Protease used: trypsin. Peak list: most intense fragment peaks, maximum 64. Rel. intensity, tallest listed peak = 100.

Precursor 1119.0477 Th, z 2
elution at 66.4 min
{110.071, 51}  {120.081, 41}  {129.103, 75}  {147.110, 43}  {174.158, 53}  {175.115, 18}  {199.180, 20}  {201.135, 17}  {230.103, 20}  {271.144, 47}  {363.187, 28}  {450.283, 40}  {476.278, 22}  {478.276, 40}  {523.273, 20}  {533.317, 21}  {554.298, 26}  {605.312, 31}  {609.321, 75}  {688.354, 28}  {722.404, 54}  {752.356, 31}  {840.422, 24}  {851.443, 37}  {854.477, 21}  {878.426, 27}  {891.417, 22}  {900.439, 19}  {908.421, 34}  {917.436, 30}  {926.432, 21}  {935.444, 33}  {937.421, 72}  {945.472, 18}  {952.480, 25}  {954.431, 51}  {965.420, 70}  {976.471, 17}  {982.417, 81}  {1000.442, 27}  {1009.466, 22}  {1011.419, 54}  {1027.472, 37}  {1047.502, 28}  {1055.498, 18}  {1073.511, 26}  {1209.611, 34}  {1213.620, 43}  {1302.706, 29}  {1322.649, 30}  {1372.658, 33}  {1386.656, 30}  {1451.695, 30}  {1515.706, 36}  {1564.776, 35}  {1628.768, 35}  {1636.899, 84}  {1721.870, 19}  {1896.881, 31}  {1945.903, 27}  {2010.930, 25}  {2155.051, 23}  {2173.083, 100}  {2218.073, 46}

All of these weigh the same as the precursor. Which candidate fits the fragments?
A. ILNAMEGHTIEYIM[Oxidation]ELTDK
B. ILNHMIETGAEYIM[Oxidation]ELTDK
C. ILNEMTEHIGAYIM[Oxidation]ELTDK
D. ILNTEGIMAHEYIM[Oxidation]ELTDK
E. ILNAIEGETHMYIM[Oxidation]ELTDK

Candidate B. Matches among the b and y ions: 8 for A, 16 for B, 8 for C, 8 for D and 8 for E.

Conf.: very strong, 99%
Fragment annotation:
110.071,imm H
129.103,y1-18
199.180,a2
363.187,y3
450.283,a4
476.278,y4
478.276,b4
605.312,y5
609.321,b5
688.354,y6-64
722.404,b6
752.356,y6
851.443,b7
952.480,b8
1209.611,b11
1322.649,y12-64
1372.658,b12
1386.656,y12
1451.695,y13-64
1515.706,y13
1564.776,y14-64
1628.768,y14
1896.881,y16
2010.930,y17